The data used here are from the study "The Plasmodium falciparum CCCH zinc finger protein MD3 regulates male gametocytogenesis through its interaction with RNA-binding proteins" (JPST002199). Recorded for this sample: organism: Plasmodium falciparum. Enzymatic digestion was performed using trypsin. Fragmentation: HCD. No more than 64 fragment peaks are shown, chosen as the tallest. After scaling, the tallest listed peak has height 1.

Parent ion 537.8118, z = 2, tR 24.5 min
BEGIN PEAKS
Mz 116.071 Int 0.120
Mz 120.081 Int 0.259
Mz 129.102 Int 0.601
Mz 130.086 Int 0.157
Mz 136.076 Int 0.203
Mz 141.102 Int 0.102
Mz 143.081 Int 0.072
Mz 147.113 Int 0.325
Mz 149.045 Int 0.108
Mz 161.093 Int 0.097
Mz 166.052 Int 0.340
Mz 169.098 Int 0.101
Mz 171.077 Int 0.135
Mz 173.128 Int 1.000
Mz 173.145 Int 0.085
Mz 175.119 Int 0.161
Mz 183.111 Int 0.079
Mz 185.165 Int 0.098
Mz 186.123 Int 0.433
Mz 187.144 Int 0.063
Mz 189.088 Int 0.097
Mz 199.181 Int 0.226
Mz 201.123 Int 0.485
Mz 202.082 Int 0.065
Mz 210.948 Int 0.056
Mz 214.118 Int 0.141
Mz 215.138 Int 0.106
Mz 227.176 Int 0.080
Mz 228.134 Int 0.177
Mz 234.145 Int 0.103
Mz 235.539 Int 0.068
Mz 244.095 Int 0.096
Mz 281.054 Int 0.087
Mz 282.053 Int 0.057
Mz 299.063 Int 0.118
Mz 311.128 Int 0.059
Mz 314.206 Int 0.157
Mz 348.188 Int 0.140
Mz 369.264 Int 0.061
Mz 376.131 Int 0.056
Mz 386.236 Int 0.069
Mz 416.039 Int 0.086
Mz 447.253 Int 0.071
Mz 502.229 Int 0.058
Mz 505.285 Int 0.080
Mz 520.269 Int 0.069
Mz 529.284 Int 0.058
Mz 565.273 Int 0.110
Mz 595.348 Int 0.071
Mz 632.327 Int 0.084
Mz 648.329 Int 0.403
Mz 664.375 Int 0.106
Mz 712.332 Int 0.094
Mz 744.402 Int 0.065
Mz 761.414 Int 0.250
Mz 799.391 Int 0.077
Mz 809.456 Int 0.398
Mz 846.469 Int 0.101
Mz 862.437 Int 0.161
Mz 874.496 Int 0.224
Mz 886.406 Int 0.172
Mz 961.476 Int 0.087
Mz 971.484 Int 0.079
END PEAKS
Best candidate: SIIISNVNSK
Match confidence: 0.99
Modifications: none | Monoisotopic mass: 1073.6081 Da | Precursor mass error: +0.9 ppm | Matched intensity: 40% | Cleavages seen: 7 of 9 | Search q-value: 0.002 | Observed mass: 1073.609 Da | Cleavage: one end was not made by the enzyme | Residues the ladder does not order: S1-I2, S5-N6
Fragment assignments: 129.102 = y1-18; 130.086 = y1-17; 147.113 = y1; 173.128 = a2; 183.111 = b2-18; 201.123 = b2; 234.145 = y2; 314.206 = b3; 348.188 = y3; 447.253 = y4; 648.329 = y6; 761.414 = y7; 874.496 = y8